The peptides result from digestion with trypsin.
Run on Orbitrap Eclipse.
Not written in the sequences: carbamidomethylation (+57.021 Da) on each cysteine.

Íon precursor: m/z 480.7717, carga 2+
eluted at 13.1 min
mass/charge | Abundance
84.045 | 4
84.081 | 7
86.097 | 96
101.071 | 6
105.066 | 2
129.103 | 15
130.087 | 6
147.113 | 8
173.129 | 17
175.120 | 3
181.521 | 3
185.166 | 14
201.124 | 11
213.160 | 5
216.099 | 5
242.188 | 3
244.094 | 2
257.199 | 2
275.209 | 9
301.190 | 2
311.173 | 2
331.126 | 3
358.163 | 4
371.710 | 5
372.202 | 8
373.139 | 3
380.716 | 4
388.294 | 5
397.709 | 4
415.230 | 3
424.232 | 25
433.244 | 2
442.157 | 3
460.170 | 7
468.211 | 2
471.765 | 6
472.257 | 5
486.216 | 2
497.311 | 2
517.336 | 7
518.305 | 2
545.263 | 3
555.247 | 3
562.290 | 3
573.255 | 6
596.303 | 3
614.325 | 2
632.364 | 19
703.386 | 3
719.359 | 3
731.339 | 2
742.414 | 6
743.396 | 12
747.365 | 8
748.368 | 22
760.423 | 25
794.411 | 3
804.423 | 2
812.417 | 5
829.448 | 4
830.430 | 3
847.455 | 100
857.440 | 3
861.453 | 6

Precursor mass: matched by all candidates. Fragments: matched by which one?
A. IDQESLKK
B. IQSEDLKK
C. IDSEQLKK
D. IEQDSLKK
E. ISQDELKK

Candidate E.

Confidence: almost certain, 99%
Fragment annotation: {"147.113": "y1", "275.209": "y2", "388.294": "y3", "517.336": "y4", "632.364": "y5", "760.423": "y6", "380.716": "y6 2+", "847.455": "y7", "424.232": "y7 2+", "201.124": "b2", "573.255": "b5", "129.103": "y1-H2O", "130.087": "y1-NH3", "257.199": "y2-H2O", "742.414": "y6-H2O", "743.396": "y6-NH3", "371.710": "y6-H2O 2+", "372.202": "y6-NH3 2+", "829.448": "y7-H2O", "830.430": "y7-NH3", "415.230": "y7-H2O 2+", "311.173": "b3-H2O", "555.247": "b5-H2O", "173.129": "a2", "301.190": "a3", "545.263": "a5", "471.765": "prec-H2O 2+", "472.257": "prec-NH3 2+", "216.099": "int(SQ)", "242.188": "int(LK)", "244.094": "int(QD)", "331.126": "int(SQD)", "358.163": "int(DEL)", "373.139": "int(QDE)", "460.170": "int(SQDE)", "84.045": "imm E-H2O", "84.081": "imm K-NH3", "86.097": "imm L/I", "101.071": "imm Q"}